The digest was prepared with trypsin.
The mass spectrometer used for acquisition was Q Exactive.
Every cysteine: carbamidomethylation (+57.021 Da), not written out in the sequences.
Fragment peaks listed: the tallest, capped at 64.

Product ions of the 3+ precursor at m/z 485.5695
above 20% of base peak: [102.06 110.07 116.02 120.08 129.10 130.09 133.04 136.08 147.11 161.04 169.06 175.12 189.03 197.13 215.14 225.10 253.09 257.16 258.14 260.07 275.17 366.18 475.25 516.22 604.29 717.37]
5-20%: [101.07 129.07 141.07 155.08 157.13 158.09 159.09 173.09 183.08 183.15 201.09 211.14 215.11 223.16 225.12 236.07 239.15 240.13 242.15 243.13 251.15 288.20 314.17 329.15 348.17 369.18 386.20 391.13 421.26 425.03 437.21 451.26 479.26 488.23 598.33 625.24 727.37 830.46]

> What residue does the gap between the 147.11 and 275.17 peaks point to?
Gap 128.06: glutamine (Q), residue mass 128.06.

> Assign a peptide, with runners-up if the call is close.
1) (+27.99)-CAIDHILEAEQK (90%)

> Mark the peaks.
101.07: imm Q; 102.06: imm E; 110.07: imm H; 129.10: y1-H2O; 130.09: y1-NH3; 133.04: imm C(cam); 147.11: y1; 161.04: a1; 189.03: b1; 257.16: y2-H2O; 258.14: y2-NH3; 260.07: b2; 275.17: y2; 314.17: int(LEA); 329.15: int(AEQ); 366.18: int(IDH); 386.20: y3-H2O; 437.21: int(AIDH); 475.25: y4; 479.26: int(IDHI); 604.29: y5; 625.24: b5; 717.37: y6; 830.46: y7

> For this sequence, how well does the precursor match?
Referenced to the computed m/z of 485.5697, the error is -0.3 ppm.